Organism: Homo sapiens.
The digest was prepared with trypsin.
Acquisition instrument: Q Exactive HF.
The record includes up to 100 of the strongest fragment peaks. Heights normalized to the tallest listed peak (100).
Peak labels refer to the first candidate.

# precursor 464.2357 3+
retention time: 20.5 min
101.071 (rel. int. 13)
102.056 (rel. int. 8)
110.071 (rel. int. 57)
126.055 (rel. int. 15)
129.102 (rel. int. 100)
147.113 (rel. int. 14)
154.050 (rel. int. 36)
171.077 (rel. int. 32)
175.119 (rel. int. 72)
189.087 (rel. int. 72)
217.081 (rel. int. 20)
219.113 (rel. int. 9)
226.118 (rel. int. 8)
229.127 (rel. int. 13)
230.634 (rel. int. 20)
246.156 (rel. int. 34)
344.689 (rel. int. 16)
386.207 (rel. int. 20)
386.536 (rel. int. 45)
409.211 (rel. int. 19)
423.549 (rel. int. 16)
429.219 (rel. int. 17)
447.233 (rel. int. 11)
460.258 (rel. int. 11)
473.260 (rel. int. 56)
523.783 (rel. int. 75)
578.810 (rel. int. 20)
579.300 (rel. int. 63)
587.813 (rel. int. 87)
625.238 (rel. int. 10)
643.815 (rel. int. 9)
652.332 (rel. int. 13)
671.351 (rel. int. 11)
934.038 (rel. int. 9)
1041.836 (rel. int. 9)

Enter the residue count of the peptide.
It contains 11 residues.

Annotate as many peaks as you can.
m/z 175.119: y1 +R
m/z 460.258: y3 +RE
m/z 230.634: y3^2+
m/z 344.689: y5^2+ +ID
m/z 409.211: y6^2+ +E
m/z 473.260: y7^2+ +K
m/z 523.783: y8^2+ +T
m/z 587.813: y9^2+ +Q
m/z 652.332: y10^2+ +E
m/z 217.081: b2 +SE
m/z 671.351: y5-NH3
m/z 578.810: y9-H2O^2+
m/z 579.300: y9-NH3^2+
m/z 643.815: y10-NH3^2+
m/z 189.087: a2
m/z 101.071: Imm-Q
m/z 102.056: Imm-E

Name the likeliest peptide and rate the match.
SEQTKEIDRER, 0.99

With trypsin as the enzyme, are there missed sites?
2 found, after K5 and R9.

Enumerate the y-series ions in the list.
y1, y3, y5, y6, y7, y8, y9 and y10.